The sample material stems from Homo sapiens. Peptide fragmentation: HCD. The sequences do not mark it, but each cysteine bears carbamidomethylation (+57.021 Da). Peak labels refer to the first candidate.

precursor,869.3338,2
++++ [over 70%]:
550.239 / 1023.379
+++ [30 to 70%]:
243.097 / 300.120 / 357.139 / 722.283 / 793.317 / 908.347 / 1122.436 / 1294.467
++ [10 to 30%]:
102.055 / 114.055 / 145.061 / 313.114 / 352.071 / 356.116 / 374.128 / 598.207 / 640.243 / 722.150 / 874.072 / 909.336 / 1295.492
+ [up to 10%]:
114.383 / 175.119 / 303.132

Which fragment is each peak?
mz,ion
175.119,y1 +R
550.239,y5
722.283,y7 +GD
793.317,y8 +A
908.347,y9 +D
1023.379,y10 +D
1122.436,y11 +V
114.055,b1 +(+42.01)-A
243.097,b2 +E
300.120,b3 +G
357.139,b4 +G
598.207,b7-H2O
145.061,internal GS
102.055,imm E

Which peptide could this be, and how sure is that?
(+42.01)-AEGGSGDVDDAGDCSGAR (0.99)

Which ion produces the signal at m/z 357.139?
That's b4 at m/z 357.139, in other words the first 4 residues (AEGG), charge 1+.